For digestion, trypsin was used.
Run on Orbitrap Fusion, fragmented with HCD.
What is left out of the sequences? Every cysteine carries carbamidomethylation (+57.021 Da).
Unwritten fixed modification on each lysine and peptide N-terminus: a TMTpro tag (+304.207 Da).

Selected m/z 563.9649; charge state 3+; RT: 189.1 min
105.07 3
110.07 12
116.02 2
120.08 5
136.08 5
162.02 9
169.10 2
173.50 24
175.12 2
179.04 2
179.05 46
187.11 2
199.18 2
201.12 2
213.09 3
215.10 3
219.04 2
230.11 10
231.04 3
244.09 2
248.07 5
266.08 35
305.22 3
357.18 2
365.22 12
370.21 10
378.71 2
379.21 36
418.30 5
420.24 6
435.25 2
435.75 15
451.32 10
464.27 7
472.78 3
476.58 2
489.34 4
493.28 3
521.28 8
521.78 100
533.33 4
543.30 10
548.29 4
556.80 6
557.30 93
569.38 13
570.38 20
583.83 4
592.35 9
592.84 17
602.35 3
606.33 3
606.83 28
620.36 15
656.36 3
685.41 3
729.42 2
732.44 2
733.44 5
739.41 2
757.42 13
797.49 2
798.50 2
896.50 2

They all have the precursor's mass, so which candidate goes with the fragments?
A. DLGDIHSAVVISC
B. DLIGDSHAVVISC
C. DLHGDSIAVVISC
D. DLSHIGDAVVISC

D, peptide DLSHIGDAVVISC. Ion types: b and y; matched: 8 for A, 8 for B, 8 for C and 13 for D.

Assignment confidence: confident, 99%
Identified fragments: 179.05 y1; 266.08 y2; 420.24 b1; 533.33 b2; 620.36 b3; 757.42 b4; 379.21 b4 2+; 435.75 b5 2+; 464.27 b6 2+; 521.78 b7 2+; 557.30 b8 2+; 606.83 b9 2+; 656.36 b10 2+; 248.07 y2-H2O; 602.35 b3-H2O; 739.41 b4-H2O; 370.21 b4-H2O 2+; 548.29 b8-H2O 2+; 729.42 a4; 201.12 LS internal; 244.09 GDA internal; 357.18 IGDA internal; 110.07 imm H; 305.22 tag ion